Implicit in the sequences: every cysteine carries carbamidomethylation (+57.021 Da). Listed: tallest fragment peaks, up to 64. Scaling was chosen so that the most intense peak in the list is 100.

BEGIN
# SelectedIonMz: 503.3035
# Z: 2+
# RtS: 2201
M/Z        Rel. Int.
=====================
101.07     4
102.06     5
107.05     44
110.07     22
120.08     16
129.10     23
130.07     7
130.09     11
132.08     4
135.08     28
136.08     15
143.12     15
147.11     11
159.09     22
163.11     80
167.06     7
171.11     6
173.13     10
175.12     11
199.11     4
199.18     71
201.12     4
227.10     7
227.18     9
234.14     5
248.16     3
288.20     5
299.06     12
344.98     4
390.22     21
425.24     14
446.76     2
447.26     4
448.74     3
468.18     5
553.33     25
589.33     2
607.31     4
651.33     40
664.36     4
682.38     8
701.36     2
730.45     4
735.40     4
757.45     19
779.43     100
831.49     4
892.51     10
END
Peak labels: y1+ at 147.11; y2+ at 248.16; y6+ at 682.38; y7+ at 779.43; y7++ at 390.22; y8+ at 892.51; y8++ at 446.76; b2+ at 227.18; y1-H2O+ at 129.10; y1-NH3+ at 130.09; y4-NH3++ at 201.12; y6-H2O+ at 664.36; a2+ at 199.18
Likeliest peptide: ILPELGITK, carrying a sodium ion in place of a proton (+21.982 Da) at an undetermined site [fairly high, 90%]

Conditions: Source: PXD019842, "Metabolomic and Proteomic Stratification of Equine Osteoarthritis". The biological material was derived from Equus caballus. The proteins were cleaved with trypsin. The spectra were recorded on Q Exactive.